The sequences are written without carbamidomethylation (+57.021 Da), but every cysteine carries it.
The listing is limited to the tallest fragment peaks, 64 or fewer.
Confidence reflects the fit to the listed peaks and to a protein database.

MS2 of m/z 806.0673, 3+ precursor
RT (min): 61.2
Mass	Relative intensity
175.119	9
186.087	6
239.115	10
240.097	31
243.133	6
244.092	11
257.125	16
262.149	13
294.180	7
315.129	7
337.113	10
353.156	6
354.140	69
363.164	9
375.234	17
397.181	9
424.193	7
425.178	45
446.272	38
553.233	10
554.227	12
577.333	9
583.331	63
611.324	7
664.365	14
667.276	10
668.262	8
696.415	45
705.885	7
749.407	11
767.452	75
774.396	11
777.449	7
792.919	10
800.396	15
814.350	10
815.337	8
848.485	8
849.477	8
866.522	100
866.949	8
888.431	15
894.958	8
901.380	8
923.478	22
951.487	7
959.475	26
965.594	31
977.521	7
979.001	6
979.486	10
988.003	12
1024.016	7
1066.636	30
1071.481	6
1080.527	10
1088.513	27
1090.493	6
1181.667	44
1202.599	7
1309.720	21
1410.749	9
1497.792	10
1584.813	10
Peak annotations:
175.119  y(1)+
186.087  int(NA)
239.115  b(2)-H2O+
240.097  b(2)-NH3+
244.092  int(QD)
257.125  b(2)+
262.149  y(2)+
315.129  int(NAQ[Deamidated])
353.156  b(3)-H2O+
354.140  b(3)-NH3+
375.234  y(3)+
424.193  b(4)-H2O+
425.178  b(4)-NH3+
446.272  y(4)+
553.233  b(5)-H2O+
554.227  b(5)-NH3+
583.331  y(5)+
667.276  b(7)-H2O+
668.262  b(7)-NH3+
696.415  y(6)+
705.885  y(13)++
749.407  y(14)++
767.452  y(7)+
792.919  y(15)++
800.396  precursor-NH3+++
814.350  b(8)-H2O+
815.337  b(8)-NH3+
866.522  y(8)+
894.958  y(17)++
901.380  b(9)-H2O+
923.478  y(18)++
965.594  y(9)+
979.001  y(19)-H2O++
979.486  y(19)-NH3++
988.003  y(19)++
1066.636  y(10)+
1080.527  y(21)++
1181.667  y(11)+
1309.720  y(12)+
1410.749  y(13)+
1497.792  y(14)+
1584.813  y(15)+
Peptide: QQNAQ[Deamidated]GGFSSTQDTVVALHALSR
How sure: 0.99
Formula: C101H162N32O37
Mass error: +0.9 ppm
Matched intensity: 80%
Bond coverage: 19 of 22
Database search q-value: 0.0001
From protein: Pregnancy zone protein (PZP, P20742)
Protein's organism: Homo sapiens
Precursor neutral mass: 2415.180 Da

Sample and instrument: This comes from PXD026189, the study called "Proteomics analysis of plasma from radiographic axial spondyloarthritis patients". organism=Homo sapiens. Experimental condition: material: depleted plasma; treatment: adalimumab; clinical group: axial spondyloarthritis, responder. The proteins were cleaved with trypsin. Spectra were acquired on Q Exactive HF.